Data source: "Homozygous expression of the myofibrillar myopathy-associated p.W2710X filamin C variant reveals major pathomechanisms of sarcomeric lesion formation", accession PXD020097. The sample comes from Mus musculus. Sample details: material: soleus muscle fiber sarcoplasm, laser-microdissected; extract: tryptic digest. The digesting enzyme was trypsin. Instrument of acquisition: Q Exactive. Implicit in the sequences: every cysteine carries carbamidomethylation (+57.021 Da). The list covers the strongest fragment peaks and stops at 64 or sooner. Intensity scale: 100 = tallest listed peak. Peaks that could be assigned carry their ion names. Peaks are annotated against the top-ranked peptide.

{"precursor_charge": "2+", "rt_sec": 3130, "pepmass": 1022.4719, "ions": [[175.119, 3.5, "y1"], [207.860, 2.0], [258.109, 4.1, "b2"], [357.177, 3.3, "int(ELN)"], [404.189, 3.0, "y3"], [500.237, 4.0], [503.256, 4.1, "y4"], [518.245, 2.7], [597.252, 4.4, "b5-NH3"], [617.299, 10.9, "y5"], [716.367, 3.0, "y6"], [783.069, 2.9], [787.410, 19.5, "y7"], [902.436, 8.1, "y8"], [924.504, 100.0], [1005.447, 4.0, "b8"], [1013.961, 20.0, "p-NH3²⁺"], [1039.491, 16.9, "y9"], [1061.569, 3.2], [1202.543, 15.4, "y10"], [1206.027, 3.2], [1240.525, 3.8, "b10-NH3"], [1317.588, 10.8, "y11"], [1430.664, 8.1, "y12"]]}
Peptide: QELNELDYHDAVNVNDR - 0.99
PTMs: none | Chemical formula: C85H130N26O33 | Calculated monoisotopic mass: 2042.9294 Da | Precursor error: -0.1 ppm | Explained intensity: 55% | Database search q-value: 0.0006 | Species: Mus musculus | Precursor neutral mass: 2042.929 Da | Order not shown by the fragments: Q1-E2, L3-E5, N15-D16